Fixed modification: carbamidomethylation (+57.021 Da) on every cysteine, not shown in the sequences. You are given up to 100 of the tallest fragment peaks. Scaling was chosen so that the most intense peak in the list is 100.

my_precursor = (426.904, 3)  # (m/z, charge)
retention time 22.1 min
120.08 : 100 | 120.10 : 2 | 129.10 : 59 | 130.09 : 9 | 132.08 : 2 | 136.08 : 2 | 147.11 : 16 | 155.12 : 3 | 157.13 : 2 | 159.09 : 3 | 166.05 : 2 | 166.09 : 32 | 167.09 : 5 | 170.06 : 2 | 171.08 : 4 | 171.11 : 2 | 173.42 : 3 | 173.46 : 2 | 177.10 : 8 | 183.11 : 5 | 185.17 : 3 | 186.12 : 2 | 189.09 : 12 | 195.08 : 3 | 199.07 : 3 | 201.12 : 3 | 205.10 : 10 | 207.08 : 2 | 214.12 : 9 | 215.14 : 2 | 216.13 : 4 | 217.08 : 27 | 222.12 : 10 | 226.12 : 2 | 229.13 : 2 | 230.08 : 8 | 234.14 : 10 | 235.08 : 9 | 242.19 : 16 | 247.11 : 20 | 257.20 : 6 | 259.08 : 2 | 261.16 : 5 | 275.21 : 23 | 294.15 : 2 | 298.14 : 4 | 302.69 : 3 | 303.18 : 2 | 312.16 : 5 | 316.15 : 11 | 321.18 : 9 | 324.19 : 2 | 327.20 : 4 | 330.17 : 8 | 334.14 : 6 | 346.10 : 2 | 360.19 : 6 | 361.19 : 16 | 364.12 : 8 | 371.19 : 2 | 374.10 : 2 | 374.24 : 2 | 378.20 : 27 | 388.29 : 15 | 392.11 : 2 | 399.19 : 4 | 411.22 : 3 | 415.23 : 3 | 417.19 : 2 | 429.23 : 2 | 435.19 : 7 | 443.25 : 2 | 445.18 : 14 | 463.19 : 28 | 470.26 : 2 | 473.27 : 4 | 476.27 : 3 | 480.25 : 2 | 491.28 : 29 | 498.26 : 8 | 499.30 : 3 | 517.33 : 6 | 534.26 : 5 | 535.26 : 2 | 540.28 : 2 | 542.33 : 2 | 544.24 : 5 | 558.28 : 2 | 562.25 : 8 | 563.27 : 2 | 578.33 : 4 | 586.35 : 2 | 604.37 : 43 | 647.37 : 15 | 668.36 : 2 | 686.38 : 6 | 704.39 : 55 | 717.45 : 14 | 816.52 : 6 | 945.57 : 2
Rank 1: VM(ox)SEVISEIKK
ID confidence: 0.99
Mods: oxidation on M2
Calculated monoisotopic mass: 1277.6901 Da
Intensity explained: 40%
Bonds covered: 9 of 10
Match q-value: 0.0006
Order taken from the database: V1-M2
Explained peaks: 129.10 [y1-H2O] | 604.37 [y5] | 463.19 [b4] | 275.21 [y2] | 247.11 [b2] | 147.11 [y1] | 388.29 [y3] | 445.18 [b4-H2O] | 717.45 [y6] | 316.15 [internal SEV] | 130.09 [y1-NH3] | 498.26 [b5-CH4SO] | 562.25 [b5] | 330.17 [internal ISE] | 364.12 [internal M(ox)SE] | 435.19 [a4] | 816.52 [y7] | 257.20 [y2-H2O] | 517.33 [y4] | 334.14 [b3] | 544.24 [b5-H2O] | 534.26 [a5] | 312.16 [internal ISE-H2O] | 183.11 [b2-CH4SO] | 399.19 [b4-CH4SO] | 298.14 [internal SEV-H2O] | 302.69 [y5++] | 429.23 [internal SEVI] | 945.57 [y8] | 443.25 [internal ISEI] | 558.28 [b10-NH3++] | 346.10 [internal M(ox)SE-H2O]

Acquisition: Origin (species): Fusobacterium nucleatum subsp. nucleatum ATCC 23726. Protein cleavage by trypsin. MS instrument: Orbitrap Fusion | fragmentation: HCD.